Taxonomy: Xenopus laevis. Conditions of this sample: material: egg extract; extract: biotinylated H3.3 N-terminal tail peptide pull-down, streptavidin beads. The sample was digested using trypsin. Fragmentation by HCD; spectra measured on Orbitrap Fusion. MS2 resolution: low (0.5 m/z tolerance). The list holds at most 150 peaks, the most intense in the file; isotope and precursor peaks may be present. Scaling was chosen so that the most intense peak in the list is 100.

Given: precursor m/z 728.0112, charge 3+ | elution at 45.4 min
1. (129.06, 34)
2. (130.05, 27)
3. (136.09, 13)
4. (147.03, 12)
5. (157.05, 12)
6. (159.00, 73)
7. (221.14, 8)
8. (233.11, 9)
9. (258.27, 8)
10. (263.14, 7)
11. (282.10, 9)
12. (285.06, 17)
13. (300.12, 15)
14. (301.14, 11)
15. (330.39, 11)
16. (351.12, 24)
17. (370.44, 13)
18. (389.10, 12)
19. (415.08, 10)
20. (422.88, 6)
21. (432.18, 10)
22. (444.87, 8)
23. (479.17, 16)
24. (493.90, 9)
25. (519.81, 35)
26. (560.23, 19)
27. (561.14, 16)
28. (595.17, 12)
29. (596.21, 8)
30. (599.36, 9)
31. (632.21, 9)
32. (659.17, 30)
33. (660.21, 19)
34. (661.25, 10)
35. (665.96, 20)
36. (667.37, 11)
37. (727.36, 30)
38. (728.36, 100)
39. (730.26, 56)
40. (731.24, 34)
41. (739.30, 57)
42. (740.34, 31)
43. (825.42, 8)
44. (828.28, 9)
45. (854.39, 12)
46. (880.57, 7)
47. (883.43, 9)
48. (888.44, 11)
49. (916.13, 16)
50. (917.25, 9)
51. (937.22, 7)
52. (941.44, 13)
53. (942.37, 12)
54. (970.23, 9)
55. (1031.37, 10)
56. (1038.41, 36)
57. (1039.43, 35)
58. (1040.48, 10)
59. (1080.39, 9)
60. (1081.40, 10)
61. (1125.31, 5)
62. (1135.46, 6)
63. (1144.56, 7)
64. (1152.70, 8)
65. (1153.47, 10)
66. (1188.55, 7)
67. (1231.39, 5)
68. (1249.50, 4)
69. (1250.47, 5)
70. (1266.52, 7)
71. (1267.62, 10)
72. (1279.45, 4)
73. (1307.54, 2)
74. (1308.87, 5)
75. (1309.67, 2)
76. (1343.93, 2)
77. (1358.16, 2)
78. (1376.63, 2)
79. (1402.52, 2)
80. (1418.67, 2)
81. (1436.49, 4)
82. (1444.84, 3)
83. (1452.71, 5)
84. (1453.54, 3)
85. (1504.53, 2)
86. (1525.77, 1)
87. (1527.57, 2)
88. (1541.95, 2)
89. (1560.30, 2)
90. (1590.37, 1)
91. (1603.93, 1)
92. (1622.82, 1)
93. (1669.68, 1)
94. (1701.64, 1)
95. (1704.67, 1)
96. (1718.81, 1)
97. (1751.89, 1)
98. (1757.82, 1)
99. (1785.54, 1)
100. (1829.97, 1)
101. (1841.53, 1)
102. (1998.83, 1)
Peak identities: y1 +K = 147.03; y3 +GF = 351.12; y4 +K = 479.17; y6 +PY = 739.30; y7 +D = 854.39; y8 +S = 941.44; y9 +P = 1038.41; y9++ = 519.81; y11 +NN = 1266.52; y11+++ = 422.88; y12 +W = 1452.71; y14 +VA = 1622.82; b2 +HM(ox) = 285.06; b3 +F = 432.18; b4 +Q = 560.23; b5 +V = 659.17; b5++ = 330.39; b6 +A = 730.26; b9 +WNN = 1144.56; y1-H2O = 129.06; y10-NH3 = 1135.46; y11-NH3 = 1249.50; b15++ or b7 = 916.13; Imm-Y = 136.09; Imm-W = 159.00; b6 iso1 = 731.24; y6 iso1 = 740.34; y12 iso1 = 1453.54
Sequence: HM(ox)FQVAWNNPSDPYKGFK
Reliability: confident
Other contenders: none in contention
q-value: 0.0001 | Species: Xenopus laevis | Stretches of unproven order: H1-M2, P13-Y14, G16-F17